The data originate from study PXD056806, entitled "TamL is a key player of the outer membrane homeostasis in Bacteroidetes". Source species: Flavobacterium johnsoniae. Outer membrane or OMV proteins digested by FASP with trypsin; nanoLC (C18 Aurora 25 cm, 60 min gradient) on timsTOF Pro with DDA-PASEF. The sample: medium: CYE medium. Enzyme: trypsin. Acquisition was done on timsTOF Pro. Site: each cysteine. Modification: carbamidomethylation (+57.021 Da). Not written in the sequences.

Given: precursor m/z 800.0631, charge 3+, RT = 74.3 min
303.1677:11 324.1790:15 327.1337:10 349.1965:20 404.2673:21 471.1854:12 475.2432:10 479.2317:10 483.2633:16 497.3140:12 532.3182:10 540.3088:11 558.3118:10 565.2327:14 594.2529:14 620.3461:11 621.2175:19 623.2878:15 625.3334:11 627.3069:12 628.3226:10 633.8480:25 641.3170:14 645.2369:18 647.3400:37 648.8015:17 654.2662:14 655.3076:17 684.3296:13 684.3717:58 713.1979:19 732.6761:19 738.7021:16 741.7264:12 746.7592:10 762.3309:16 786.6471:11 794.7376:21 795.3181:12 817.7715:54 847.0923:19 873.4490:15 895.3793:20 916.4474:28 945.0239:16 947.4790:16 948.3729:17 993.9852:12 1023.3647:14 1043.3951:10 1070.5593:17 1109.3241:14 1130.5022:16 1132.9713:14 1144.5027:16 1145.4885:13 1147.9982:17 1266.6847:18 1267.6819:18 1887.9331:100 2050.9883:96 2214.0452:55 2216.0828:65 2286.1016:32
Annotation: y6 2+ = 324.1790 | y3 = 404.2673 | internal-YYGS = 471.1854 | y5 = 532.3182 | internal-PVFYL = 620.3461 | y11-NH3 2+ = 625.3334 | y11 2+ = 633.8480 | y6 = 647.3400 | b6 = 655.3076 | y18 3+ = 684.3296 | y12 2+ = 684.3717 | y9 = 1070.5593 | y11 = 1266.6847 | y11 isotope = 1267.6819 | y17 = 1887.9331 | y18 = 2050.9883 | y19 = 2214.0452
Shortlist: {"LAYYGSDNFTPVFYLN[Deamidated]GATKR": 0.99}
Formula: C112H160N26O33 | Error: +1.4 ppm | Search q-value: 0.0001 | From protein: TonB-linked outer membrane protein, SusC/RagA family (SAMN05444388_101374, A0A1M5GE35) | Protein positions: 480-500 | Organism: Flavobacterium johnsoniae | Measured neutral mass: 2397.167 Da | Residues the ladder does not order: L1-A2, G5-S6, D7-F9, P11-V12, F13-L15, G17-A18, T19-R21